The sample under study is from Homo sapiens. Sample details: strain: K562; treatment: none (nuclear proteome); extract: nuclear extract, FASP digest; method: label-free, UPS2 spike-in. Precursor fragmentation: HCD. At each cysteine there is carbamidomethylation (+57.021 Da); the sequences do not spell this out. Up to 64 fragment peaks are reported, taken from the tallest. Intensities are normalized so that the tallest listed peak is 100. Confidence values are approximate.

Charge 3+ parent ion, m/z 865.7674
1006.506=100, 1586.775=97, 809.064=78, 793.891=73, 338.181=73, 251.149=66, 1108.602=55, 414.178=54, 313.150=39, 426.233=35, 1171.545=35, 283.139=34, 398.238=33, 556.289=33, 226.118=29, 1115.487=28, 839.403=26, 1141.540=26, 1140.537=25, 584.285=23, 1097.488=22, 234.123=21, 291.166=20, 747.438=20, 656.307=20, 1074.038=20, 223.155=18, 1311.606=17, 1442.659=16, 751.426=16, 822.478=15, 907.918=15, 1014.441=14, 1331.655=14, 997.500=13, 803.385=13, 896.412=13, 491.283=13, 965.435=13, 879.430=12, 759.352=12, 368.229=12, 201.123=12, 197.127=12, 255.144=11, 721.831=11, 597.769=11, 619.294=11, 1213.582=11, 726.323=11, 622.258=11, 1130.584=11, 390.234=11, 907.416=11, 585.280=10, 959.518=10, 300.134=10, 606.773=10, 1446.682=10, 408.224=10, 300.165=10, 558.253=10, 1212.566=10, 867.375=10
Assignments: 291.166 is y3 +GSK, 390.234 is y4 +V, 491.283 is y5 +T, 751.426 is y7 +FL, 822.478 is y8 +A, 959.518 is y9 +H, 1331.655 is y13, 1586.775 is y16 +PSA, 793.891 is y16^2+, 1006.506 is y21^2+, 809.064 is y26^3+, 584.285 is b7, 839.403 is b10 +PSA, 997.500 is y21-H2O^2+, 556.289 is a7, 226.118 is int(PGA), 283.139 is int(PGAG), 313.150 is int(PSAG), 414.178 is int(PGAGM), 426.233 is int(PSAGI)
First choice: GLPGAGMPSAGIPSAGGEEHAFLTVGSK (confidence 90%)
Elemental formula: C113H179N31O37S
Calculated mass: 2594.2799 Da
Precursor mass error: +0.2 ppm
Intensity explained: 47%
Bond coverage: 11 of 27
From protein: RNA-binding protein 12 (RBM12, Q9NTZ6)
Species: Homo sapiens
Measured neutral mass: 2594.280 Da